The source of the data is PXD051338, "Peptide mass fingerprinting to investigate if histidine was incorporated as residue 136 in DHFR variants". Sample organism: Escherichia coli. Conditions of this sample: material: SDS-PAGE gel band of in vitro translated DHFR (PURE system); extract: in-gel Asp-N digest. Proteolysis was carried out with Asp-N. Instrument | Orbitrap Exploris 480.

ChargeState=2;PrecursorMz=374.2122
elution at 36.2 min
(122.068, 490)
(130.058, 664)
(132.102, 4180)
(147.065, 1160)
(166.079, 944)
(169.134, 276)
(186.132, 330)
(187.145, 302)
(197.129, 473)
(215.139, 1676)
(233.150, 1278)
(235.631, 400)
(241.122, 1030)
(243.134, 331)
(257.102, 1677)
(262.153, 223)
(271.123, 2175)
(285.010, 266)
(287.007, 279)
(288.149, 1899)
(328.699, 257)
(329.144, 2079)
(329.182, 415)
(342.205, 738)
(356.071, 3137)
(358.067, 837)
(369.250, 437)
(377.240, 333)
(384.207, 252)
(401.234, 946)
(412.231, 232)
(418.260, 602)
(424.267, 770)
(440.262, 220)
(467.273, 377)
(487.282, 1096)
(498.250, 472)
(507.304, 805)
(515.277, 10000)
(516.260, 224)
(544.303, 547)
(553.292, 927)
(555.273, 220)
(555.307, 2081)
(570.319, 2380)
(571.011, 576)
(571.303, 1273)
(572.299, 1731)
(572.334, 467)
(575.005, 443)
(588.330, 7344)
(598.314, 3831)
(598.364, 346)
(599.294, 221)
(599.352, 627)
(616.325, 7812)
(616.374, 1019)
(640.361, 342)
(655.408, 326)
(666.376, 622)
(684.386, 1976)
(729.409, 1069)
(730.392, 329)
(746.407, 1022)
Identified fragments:
132.102 → y(1)+ +L
233.150 → y(2)+ +T
616.374 → y(6)+
401.234 → b(3)+ +MLR
515.277 → b(5)+ +GG
616.325 → b(6)+ +T
215.139 → y(2)-H2O+
329.182 → y(4)-H2O+
598.364 → y(6)-H2O+
599.352 → y(6)-NH3+
384.207 → b(3)-NH3+
498.250 → b(5)-NH3+
598.314 → b(6)-H2O+
599.294 → b(6)-NH3+
487.282 → a(5)+
588.330 → a(6)+
Leading candidate: MLRGGTL
Probability correct: 55%
Lower-ranked matches: anything else, probability 45%